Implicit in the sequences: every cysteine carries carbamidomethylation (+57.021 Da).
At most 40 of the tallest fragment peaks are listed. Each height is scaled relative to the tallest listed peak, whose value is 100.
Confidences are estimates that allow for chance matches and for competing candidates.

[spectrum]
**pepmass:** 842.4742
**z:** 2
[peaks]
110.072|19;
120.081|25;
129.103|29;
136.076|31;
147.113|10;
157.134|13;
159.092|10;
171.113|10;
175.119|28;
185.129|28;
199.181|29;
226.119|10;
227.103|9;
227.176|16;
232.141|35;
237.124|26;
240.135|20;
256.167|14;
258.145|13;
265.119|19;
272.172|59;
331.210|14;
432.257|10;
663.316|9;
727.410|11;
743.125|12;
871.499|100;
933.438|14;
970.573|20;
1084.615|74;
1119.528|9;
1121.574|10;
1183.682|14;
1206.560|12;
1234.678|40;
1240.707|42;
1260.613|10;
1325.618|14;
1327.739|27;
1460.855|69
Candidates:
* IAATSGVNVGQELLVGR (0.99)
Modified residues: none
Precursor mass error: +1.4 ppm
Explained intensity: 47%
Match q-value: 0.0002
Species: Trypanosoma brucei
Annotation:
- y1, 175.119
- y2, 232.141
- y3, 331.210
- y8, 871.499
- y9, 970.573
- y10, 1084.615
- y11, 1183.682
- y12, 1240.707
- y13, 1327.739
- b2, 185.129
- b3, 256.167
- a2, 157.134
- LL-CO internal, 199.181
- LL internal, 227.176

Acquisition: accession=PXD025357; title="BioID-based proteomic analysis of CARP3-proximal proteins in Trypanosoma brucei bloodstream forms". The sample derives from Trypanosoma brucei. Protease: trypsin. Measured on Q Exactive. Charge deconvolution was applied to those fragments whose charge was readable.